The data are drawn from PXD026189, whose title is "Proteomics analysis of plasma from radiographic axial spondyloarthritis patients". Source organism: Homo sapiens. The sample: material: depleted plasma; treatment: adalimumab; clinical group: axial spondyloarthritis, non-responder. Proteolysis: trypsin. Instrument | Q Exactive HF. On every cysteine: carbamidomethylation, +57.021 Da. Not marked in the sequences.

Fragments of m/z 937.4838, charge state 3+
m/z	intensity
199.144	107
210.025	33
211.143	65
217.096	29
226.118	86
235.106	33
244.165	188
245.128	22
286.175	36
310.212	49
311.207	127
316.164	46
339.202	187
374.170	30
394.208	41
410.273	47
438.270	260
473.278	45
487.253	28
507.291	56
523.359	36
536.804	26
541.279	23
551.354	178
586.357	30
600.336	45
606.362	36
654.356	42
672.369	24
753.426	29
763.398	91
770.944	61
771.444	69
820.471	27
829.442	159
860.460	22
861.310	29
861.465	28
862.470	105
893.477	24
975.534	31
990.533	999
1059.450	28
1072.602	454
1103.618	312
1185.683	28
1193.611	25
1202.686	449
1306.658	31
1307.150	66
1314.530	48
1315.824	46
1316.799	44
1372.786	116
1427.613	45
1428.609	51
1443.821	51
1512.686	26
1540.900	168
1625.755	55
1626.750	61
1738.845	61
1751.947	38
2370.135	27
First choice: VVSMDENFHPLNELIPLVYIQDPK - near certain, 99%
Mods: none | Calculated monoisotopic mass: 2809.4361 Da | Precursor error: -2.3 ppm | Intensity explained: 28% | Cleavages seen: 13 of 23 | Source protein: Alpha-2-macroglobulin (A2M, P01023) | Protein's organism: Homo sapiens | Residues whose order the peaks leave open: M4-H9, P10-L11, N12-E13, Q21-D22, P23-K24
Marked peaks: y(2) at 244.165, y(4) at 487.253, y(5) at 600.336, y(6) at 763.398, y(7) at 862.470, y(8) at 975.534, y(9) at 1072.602, y(9) 2+ at 536.804, y(10) at 1185.683, y(13) 2+ at 771.444, y(22) 2+ at 1306.658, b(2) at 199.144, b(3) at 286.175, b(9) at 1059.450, b(13) at 1512.686, b(14) at 1625.755, b(15) at 1738.845, int(PLV) at 310.212, int(PLVY) at 473.278, int(PLVYI) at 586.357, y(22) 2+ 13C at 1307.150, b(14) 13C at 1626.750